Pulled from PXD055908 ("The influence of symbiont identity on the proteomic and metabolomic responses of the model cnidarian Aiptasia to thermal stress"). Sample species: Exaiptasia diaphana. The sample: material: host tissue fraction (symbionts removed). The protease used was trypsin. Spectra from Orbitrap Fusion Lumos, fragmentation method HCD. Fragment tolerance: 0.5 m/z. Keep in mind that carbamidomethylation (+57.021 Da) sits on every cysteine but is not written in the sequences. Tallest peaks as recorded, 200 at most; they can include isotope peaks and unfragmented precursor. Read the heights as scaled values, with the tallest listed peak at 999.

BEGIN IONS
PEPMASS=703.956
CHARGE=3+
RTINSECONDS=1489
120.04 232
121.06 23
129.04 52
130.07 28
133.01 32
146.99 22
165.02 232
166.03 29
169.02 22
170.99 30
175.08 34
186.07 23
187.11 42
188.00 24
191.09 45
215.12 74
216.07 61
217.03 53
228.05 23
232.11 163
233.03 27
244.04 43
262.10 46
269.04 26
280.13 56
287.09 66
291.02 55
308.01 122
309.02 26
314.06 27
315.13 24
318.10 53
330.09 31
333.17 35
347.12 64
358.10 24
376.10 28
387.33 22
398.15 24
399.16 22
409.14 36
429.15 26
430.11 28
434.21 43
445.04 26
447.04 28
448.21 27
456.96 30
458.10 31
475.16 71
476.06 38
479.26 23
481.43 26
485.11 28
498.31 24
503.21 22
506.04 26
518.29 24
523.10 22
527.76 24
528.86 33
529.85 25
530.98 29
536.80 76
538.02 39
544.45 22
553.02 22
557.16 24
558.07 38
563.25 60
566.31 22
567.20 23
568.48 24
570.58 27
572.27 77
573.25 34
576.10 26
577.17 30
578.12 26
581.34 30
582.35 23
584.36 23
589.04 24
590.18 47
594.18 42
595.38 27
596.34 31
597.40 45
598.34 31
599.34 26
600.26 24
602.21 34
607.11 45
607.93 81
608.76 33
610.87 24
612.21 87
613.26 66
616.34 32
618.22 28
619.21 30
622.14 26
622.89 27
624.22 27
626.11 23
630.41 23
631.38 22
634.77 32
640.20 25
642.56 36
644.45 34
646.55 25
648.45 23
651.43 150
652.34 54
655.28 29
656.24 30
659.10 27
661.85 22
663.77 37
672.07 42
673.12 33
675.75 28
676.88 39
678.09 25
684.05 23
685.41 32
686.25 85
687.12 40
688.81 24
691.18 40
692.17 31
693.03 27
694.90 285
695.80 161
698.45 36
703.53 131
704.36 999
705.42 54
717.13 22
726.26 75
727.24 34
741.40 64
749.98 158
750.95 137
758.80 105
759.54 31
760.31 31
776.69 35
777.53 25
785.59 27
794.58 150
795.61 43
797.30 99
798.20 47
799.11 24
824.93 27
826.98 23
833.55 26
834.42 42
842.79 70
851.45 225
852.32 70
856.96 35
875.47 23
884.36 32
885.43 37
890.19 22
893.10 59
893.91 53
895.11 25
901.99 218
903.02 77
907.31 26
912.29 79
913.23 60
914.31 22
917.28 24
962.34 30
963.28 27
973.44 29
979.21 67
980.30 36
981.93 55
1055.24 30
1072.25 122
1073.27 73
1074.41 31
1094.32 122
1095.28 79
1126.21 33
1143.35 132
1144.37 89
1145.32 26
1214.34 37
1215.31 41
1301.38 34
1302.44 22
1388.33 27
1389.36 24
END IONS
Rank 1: FCTNAQSSAACDANHQDGR (99%)
Formula: C81H124N30O33S2 | Share of listed intensity explained: 32% | Backbone bonds with an ion: 18 of 18 | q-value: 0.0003
Peaks accounted for: 694.90 = y13++ | 120.04 = imm(F) | 851.45 = y16++ | 901.99 = y17++ | 232.11 = y2 | 749.98 = b14++ | 794.58 = y15++ | 651.43 = y12++ | 1143.35 = y10 | 1072.25 = y9 | 308.01 = b2 | 758.80 = y14++ | 797.30 = y7 | 1144.37 = y10 13C | 612.21 = y5 | 686.25 = y13-NH3++ or y13-H2O++ | 912.29 = y8 | 572.27 = y10++ | 536.80 = y9++ | 726.26 = y6 | 1073.27 = y9 13C | 475.16 = y4 | 347.12 = y3 | 981.93 = y18++ | 798.20 = y7 13C | 594.18 = b5 | 1214.34 = y11 | 409.14 = b3 | 175.08 = y1 | 1301.38 = y12 | 727.24 = y6 13C | 330.09 = y3-NH3 | 577.17 = b5-NH3 | 576.10 = b5-H2O | 1302.44 = y12 13C | 523.10 = b4